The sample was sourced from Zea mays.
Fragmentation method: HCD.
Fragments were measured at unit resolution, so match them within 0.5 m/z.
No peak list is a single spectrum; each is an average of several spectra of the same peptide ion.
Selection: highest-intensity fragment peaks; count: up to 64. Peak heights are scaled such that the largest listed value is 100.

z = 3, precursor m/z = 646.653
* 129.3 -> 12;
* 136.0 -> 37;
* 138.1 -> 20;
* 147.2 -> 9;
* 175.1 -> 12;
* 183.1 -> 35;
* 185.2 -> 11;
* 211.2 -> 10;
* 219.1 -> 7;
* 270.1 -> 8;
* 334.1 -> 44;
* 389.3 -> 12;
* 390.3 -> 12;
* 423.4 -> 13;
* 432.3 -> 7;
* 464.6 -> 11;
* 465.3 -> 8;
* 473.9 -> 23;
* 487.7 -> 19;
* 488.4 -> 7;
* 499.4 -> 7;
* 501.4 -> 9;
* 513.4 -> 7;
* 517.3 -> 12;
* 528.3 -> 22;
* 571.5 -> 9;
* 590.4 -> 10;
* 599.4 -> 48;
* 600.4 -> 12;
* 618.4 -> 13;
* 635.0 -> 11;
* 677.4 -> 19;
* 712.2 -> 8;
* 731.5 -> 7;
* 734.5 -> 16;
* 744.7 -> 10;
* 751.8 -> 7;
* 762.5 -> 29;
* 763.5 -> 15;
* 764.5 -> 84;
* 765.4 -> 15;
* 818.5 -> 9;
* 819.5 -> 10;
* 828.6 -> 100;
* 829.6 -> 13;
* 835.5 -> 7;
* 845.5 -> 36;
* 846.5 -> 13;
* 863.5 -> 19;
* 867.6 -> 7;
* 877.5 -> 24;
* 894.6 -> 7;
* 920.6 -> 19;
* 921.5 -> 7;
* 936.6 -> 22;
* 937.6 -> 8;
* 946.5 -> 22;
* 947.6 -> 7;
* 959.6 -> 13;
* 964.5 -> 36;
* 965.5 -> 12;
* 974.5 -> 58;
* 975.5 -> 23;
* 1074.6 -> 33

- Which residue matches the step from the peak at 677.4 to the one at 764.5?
  For a gap of 87.1, the match is serine (S), with residue mass 87.0.

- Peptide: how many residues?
  Its length is 17 residues.

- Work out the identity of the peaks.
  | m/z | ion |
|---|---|
| 136.0 | immonium Y |
| 147.2 | y1 |
| 390.3 | y3 |
| 432.3 | b7++ |
| 473.9 | b8-H2O++ |
| 487.7 | y9++ |
| 501.4 | y4-H2O |
| 528.3 | b4 |
| 590.4 | y5 |
| 599.4 | b5 |
| 600.4 | b5 M+1 |
| 677.4 | y6 |
| 734.5 | a6 |
| 762.5 | b6 |
| 763.5 | b6 M+1 |
| 764.5 | y7 |
| 765.4 | y7 M+1 |
| 835.5 | a7 |
| 845.5 | b7-H2O |
| 863.5 | b7 |
| 877.5 | y8 |
| 964.5 | b8 |
| 965.5 | b8 M+1 |
| 974.5 | y9 |
| 975.5 | y9 M+1 |

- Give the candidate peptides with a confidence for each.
  1. RELEAYTTPISSAENEK - 0.99